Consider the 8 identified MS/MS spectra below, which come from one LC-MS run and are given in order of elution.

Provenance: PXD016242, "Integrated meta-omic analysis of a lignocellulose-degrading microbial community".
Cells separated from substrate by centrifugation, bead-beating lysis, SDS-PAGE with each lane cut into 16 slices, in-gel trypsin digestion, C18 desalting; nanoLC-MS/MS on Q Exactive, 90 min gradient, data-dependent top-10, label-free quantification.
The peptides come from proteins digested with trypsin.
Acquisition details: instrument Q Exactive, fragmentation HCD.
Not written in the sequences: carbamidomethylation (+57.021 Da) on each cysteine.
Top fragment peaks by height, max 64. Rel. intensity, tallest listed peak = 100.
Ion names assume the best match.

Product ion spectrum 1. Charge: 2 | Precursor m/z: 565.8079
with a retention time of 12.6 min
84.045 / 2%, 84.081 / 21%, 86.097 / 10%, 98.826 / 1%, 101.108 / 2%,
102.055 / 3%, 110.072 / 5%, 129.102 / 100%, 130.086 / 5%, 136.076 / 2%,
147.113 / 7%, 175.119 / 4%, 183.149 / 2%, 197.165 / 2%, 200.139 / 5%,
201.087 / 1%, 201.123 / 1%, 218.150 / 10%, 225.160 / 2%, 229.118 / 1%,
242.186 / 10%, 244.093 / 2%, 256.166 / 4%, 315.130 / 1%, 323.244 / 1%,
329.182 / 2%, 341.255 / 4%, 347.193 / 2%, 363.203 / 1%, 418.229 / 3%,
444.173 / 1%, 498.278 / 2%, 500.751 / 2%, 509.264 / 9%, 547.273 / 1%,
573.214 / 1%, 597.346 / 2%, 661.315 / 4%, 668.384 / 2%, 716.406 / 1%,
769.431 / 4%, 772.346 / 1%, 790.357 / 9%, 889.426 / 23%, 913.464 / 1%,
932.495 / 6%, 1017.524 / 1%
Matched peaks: 147.11 [y1]; 218.15 [y2]; 347.19 [y3]; 418.23 [y4]; 547.27 [y5]; 661.32 [y6]; 790.36 [y7]; 889.43 [y8]; 1017.52 [y9]; 509.26 [y9++]; 242.19 [b2]; 341.26 [b3]; 913.46 [b8]; 129.10 [y1-H2O]; 130.09 [y1-NH3]; 200.14 [y2-H2O]; 201.12 [y2-NH3]; 329.18 [y3-H2O]; 772.35 [y7-H2O]; 500.75 [y9-NH3++]; 225.16 [b2-NH3]; 323.24 [b3-H2O]; 315.13 [internal-NEA]; 444.17 [internal-ENEA]; 84.05 [imm(E-H2O)]; 84.08 [imm(K-NH3)]; 86.10 [imm(L/I)]; 101.11 [imm(K)]; 102.06 [imm(E)]
First choice: LKVENEAEAK, probability 99%
Chemical formula: C48H83N13O18; Error: +3.0 ppm; Order not shown by the fragments: none

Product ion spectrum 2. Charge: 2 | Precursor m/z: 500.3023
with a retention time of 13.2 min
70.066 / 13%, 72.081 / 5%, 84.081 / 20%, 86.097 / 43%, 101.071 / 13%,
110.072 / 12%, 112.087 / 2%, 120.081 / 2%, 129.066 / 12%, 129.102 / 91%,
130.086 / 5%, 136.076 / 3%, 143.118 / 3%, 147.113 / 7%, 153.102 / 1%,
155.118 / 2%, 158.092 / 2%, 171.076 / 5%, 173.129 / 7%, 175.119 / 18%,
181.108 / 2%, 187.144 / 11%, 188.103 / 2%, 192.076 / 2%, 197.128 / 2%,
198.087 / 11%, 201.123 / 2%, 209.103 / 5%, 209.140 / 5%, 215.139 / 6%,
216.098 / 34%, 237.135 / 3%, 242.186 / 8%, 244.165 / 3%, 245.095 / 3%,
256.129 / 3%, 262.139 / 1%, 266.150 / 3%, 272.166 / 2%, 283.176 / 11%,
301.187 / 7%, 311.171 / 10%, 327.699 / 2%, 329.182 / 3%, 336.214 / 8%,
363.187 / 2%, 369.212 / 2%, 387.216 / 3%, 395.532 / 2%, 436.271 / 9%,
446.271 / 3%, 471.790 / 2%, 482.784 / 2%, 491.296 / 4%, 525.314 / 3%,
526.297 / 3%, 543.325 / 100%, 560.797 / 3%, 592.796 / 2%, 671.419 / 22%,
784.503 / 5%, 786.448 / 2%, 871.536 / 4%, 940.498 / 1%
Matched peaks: 175.12 [y1]; 446.27 [y4]; 543.33 [y5]; 272.17 [y5++]; 671.42 [y6]; 336.21 [y6++]; 784.50 [y7]; 871.54 [y8]; 436.27 [y8++]; 471.79 [y9++]; 129.07 [b2]; 216.10 [b3]; 329.18 [b4]; 158.09 [y1-NH3]; 525.31 [y5-H2O]; 526.30 [y5-NH3]; 327.70 [y6-NH3++]; 198.09 [b3-H2O]; 311.17 [b4-H2O]; 101.07 [a2]; 188.10 [a3]; 301.19 [a4]; 491.30 [parent-H2O++]; 173.13 [internal-SL-CO]; 201.12 [internal-SL]; 242.19 [internal-LK]; 256.13 [internal-PSA]; 369.21 [internal-PSAI]; 70.07 [imm(P)]; 84.08 [imm(K-NH3)]; 86.10 [imm(L/I)]; 112.09 [imm(R-NH3)]
First choice: GASLKPSAIR, probability 99%
Chemical formula: C43H78N14O13; Error: +2.8 ppm; Order not shown by the fragments: S7-I9

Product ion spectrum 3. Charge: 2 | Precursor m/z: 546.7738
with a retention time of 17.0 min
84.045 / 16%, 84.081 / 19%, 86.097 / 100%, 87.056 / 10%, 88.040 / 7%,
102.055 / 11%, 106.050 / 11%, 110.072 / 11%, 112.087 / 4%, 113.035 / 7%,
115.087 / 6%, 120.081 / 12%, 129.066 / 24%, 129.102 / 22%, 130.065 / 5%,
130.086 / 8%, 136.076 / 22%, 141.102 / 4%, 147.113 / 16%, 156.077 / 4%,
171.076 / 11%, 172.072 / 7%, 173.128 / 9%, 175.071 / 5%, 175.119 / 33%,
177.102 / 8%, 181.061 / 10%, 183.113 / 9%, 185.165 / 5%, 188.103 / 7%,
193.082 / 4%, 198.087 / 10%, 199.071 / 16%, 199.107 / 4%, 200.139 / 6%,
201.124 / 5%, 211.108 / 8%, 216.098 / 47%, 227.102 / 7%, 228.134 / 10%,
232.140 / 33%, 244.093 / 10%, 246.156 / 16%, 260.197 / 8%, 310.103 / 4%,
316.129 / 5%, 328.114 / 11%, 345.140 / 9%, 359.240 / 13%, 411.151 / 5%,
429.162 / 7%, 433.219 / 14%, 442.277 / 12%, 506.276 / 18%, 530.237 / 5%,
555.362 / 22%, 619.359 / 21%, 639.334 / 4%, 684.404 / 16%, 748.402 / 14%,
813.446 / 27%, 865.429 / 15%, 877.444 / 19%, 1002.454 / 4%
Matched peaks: 175.12 [y1]; 246.16 [y2]; 359.24 [y3]; 506.28 [y4]; 619.36 [y5]; 748.40 [y6]; 877.44 [y7]; 216.10 [b2]; 345.14 [b3]; 442.28 [y4-CH4SO]; 555.36 [y5-CH4SO]; 684.40 [y6-CH4SO]; 813.45 [y7-CH4SO]; 198.09 [b2-H2O]; 199.07 [b2-NH3]; 328.11 [b3-NH3]; 188.10 [a2]; 84.05 [imm(E-H2O)]; 86.10 [imm(L/I)]; 87.06 [imm(N)]; 102.06 [imm(E)]; 112.09 [imm(R-NH3)]
First choice: TNEELM[Oxidation]IAR, probability 99%
Chemical formula: C44H77N13O17S; Error: +4.5 ppm; Order not shown by the fragments: T1-N2

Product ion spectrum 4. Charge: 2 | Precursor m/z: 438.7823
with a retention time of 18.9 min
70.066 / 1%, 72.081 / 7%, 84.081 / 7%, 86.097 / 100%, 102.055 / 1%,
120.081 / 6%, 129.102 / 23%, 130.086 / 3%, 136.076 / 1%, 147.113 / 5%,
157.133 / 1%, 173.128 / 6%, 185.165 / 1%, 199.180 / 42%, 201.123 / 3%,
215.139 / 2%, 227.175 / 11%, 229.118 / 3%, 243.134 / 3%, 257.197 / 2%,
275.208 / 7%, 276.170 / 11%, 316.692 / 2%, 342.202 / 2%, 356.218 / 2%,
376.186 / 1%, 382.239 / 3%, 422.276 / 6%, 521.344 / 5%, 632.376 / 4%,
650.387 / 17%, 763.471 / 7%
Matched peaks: 147.11 [y1]; 275.21 [y2]; 422.28 [y3]; 521.34 [y4]; 650.39 [y5]; 763.47 [y6]; 382.24 [y6++]; 227.18 [b2]; 356.22 [b3]; 129.10 [y1-H2O]; 130.09 [y1-NH3]; 257.20 [y2-H2O]; 632.38 [y5-H2O]; 316.69 [y5-H2O++]; 199.18 [a2]; 201.12 [internal-EV-CO]; 215.14 [internal-LE-CO]; 229.12 [internal-EV]; 243.13 [internal-LE]; 276.17 [internal-FK]; 342.20 [internal-LEV]; 376.19 [internal-EVF]; 72.08 [imm(V)]; 84.08 [imm(K-NH3)]; 86.10 [imm(L/I)]; 102.06 [imm(E)]; 120.08 [imm(F)]
First choice: LLEVFKK, probability 99%
Chemical formula: C43H73N9O10; Error: +2.3 ppm; Order not shown by the fragments: none

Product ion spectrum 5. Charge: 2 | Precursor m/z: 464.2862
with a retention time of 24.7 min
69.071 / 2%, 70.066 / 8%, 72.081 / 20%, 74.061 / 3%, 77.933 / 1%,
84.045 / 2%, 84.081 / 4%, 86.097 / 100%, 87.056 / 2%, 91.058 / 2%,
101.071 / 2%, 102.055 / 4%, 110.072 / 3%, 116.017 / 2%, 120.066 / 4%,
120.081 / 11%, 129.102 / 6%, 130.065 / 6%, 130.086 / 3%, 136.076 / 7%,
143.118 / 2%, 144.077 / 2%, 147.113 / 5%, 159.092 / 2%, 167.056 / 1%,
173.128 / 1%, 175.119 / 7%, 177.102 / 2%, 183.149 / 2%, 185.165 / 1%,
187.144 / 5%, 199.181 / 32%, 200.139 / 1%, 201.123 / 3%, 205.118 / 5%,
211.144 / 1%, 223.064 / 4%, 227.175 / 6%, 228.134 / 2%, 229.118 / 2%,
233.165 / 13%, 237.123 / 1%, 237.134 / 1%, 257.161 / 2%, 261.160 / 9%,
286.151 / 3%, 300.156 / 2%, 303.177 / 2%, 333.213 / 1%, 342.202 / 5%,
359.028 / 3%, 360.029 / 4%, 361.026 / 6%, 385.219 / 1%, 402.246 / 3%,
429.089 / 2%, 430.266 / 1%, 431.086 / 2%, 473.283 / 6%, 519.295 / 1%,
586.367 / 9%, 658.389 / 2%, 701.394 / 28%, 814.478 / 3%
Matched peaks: 175.12 [y1]; 303.18 [y2]; 402.25 [y3]; 473.28 [y4]; 586.37 [y5]; 701.39 [y6]; 814.48 [y7]; 227.18 [b2]; 342.20 [b3]; 286.15 [y2-NH3]; 385.22 [y3-NH3]; 199.18 [a2]; 200.14 [internal-VQ-CO]; 201.12 [internal-ID-CO]; 228.13 [internal-VQ]; 229.12 [internal-ID]; 300.16 [internal-DLA]; 72.08 [imm(V)]; 84.05 [imm(Q-NH3)]; 86.10 [imm(L/I)]; 101.07 [imm(Q)]
First choice: LIDLAVQR, probability 99%
Chemical formula: C41H74N12O12; Error: +3.2 ppm; Order not shown by the fragments: none

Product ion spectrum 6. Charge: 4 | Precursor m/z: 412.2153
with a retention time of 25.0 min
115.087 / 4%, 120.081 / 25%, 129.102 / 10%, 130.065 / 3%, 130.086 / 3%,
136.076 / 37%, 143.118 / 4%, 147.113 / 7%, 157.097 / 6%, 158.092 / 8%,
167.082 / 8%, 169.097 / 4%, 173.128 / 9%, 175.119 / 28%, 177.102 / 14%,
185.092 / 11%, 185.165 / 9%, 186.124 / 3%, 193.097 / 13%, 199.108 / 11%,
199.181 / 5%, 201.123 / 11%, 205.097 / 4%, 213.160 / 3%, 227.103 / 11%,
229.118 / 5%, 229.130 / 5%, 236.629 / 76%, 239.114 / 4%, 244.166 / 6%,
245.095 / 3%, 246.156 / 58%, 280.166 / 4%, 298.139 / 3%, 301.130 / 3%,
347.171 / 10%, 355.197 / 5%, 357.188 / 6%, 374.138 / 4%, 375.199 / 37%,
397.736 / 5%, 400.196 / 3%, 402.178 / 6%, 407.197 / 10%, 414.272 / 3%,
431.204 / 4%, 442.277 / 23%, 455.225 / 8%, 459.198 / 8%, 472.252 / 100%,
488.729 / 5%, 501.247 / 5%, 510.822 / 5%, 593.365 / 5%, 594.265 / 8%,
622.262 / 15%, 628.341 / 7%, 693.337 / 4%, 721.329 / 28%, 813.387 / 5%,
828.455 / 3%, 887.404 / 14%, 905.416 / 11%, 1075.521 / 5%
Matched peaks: 175.12 [y1]; 246.16 [y2]; 375.20 [y3]; 472.25 [y4]; 236.63 [y4++]; 628.34 [y6]; 828.46 [y8]; 459.20 [b4]; 622.26 [b5]; 721.33 [b6]; 905.42 [b8]; 1075.52 [b10]; 158.09 [y1-NH3]; 229.13 [y2-NH3]; 357.19 [y3-H2O]; 455.23 [y4-NH3]; 887.40 [b8-H2O]; 193.10 [a2]; 431.20 [a4]; 594.27 [a5]; 693.34 [a6]; 129.10 [internal-GV-CO]; 157.10 [internal-GV]; 167.08 [internal-PS-H2O]; 173.13 [internal-SL-CO]; 185.09 [internal-PS]; 199.11 [internal-PE-CO]; 201.12 [internal-SL]; 227.10 [internal-PE]; 239.11 [internal-TH]; 298.14 [internal-PEA]; 301.13 [internal-HY]; 355.20 [internal-PSLG]; 400.20 [internal-HYV]; 402.18 [internal-YTH]; 501.25 [internal-THYV]; 136.08 [imm(Y)]
First choice: GYTHYVPSLGVPEAR, probability 99%
Chemical formula: C75H112N20O22; Error: +3.7 ppm; Order not shown by the fragments: G1-H4

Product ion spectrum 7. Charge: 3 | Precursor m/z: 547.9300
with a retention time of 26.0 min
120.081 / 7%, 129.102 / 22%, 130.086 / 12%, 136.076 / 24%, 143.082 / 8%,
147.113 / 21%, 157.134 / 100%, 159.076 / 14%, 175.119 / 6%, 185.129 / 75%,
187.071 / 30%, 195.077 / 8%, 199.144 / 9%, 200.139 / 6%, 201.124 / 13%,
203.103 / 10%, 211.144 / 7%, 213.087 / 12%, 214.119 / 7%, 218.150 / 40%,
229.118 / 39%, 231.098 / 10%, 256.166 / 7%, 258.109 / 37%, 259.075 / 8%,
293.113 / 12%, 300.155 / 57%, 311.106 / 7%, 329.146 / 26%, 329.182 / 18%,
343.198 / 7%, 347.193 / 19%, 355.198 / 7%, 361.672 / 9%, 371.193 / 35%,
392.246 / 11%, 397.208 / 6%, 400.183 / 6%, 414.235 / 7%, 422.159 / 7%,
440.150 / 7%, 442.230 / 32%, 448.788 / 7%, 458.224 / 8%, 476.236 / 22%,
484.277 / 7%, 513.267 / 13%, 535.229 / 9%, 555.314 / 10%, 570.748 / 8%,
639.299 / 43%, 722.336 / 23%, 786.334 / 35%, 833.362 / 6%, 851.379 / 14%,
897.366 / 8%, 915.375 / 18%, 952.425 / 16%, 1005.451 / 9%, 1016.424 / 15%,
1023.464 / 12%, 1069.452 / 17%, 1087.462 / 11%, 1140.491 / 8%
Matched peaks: 147.11 [y1]; 218.15 [y2]; 347.19 [y3]; 476.24 [y4]; 639.30 [y5]; 786.33 [y6]; 915.38 [y7]; 1016.42 [y8]; 1087.46 [y9]; 185.13 [b2]; 484.28 [b5]; 555.31 [b6]; 129.10 [y1-H2O]; 130.09 [y1-NH3]; 200.14 [y2-H2O]; 201.12 [y2-NH3]; 329.18 [y3-H2O]; 458.22 [y4-H2O]; 722.34 [y6-CH4SO]; 851.38 [y7-CH4SO]; 897.37 [y7-H2O]; 952.43 [y8-CH4SO]; 1023.46 [y9-CH4SO]; 1069.45 [y9-H2O]; 535.23 [y9-H2O++]; 1140.49 [y10-H2O]; 570.75 [y10-H2O++]; 157.13 [a2]; 143.08 [internal-AA]; 159.08 [internal-DA-CO]; 187.07 [internal-DA]; 203.10 [internal-TE-CO]; 213.09 [internal-TE-H2O]; 214.12 [internal-AAA]; 229.12 [internal-ID]; 231.10 [internal-TE]; 258.11 [internal-DAA]; 293.11 [internal-YE]; 300.16 [internal-AID]; 311.11 [internal-M[Oxidation]Y]; 329.15 [internal-DAAA]; 371.19 [internal-AIDA]; 422.16 [internal-YEE]; 440.15 [internal-EM[Oxidation]Y]; 136.08 [imm(Y)]
First choice: LAIDAAATEM[Oxidation]YEEAK, probability 99%
Chemical formula: C70H112N16O27S; Error: +4.8 ppm; Order not shown by the fragments: L1-A2, I3-A5

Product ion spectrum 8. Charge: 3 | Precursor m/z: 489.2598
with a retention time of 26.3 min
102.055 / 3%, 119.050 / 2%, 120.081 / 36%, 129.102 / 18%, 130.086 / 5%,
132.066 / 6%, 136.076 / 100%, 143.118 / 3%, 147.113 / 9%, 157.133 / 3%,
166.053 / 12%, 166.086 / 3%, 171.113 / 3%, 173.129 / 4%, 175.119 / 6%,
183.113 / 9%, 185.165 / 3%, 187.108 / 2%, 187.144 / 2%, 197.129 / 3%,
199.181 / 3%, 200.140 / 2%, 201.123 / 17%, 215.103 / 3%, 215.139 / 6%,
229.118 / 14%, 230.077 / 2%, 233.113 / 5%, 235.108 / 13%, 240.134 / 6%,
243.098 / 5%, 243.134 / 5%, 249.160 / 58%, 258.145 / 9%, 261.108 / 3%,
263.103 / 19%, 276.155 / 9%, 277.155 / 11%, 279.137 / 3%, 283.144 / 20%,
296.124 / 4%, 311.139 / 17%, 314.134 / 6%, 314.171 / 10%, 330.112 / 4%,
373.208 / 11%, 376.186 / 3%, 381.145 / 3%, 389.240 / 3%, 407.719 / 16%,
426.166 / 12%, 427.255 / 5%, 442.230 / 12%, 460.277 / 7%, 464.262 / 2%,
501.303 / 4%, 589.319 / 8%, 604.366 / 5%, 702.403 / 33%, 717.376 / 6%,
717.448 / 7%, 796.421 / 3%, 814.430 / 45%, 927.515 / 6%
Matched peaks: 147.11 [y1]; 276.16 [y2]; 373.21 [y3]; 187.11 [y3++]; 501.30 [y4]; 717.38 [y6]; 814.43 [y7]; 407.72 [y7++]; 927.52 [y8]; 464.26 [y8++]; 229.12 [b2]; 376.19 [b3]; 129.10 [y1-H2O]; 130.09 [y1-NH3]; 258.15 [y2-H2O]; 796.42 [y7-H2O]; 201.12 [a2]; 235.11 [internal-DF-CO]; 249.16 [internal-YI-CO]; 263.10 [internal-DF]; 277.16 [internal-YI]; 283.14 [internal-FY-CO]; 296.12 [internal-PSE-H2O]; 311.14 [internal-FY]; 314.13 [internal-PSE]; 426.17 [internal-DFY]; 442.23 [internal-PSEK]; 102.06 [imm(E)]; 120.08 [imm(F)]; 136.08 [imm(Y)]
First choice: IDFYIPSEKPEK, probability 99%
Chemical formula: C69H104N14O21; Error: +5.1 ppm; Order not shown by the fragments: I1-D2, S7-E8